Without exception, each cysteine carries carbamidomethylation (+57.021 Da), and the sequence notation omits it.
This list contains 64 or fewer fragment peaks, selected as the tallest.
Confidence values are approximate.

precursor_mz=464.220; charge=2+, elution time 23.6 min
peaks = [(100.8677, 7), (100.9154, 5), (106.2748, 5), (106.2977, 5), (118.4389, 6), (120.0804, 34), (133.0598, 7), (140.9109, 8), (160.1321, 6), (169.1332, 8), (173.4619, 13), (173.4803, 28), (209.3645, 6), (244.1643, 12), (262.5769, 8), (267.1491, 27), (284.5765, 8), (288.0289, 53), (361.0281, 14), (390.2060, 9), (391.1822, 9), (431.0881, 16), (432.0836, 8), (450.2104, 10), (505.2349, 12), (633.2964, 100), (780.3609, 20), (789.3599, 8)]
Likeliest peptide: FFGADQSR
Confidence: confident, 98%
Elemental formula: C41H58N12O13
Theoretical neutral mass: 926.4246 Da
From protein: Pyruvate decarboxylase (pdc202, B6K2U3)
Precursor neutral mass: 926.425 Da
Stretches of unproven order: G3-A4, Q6-R8
Assigned peaks:
imm F 120.08
a2 267.15
y3 390.21
y4 505.23
y6 633.30
y7 780.36

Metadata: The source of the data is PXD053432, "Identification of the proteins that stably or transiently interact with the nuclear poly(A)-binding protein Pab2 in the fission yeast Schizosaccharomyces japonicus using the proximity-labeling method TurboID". The sample is from Schizosaccharomyces japonicus. Sample details: material: vegetative cells; genotype: Pab2-TurboID fusion; treatment: bait: Pab2-TurboID proximity labeling; extract: streptavidin enrichment of biotinylated proteins. For digestion, trypsin was used. The peptide ions were fragmented by HCD; the mass spectrometer was Orbitrap Fusion.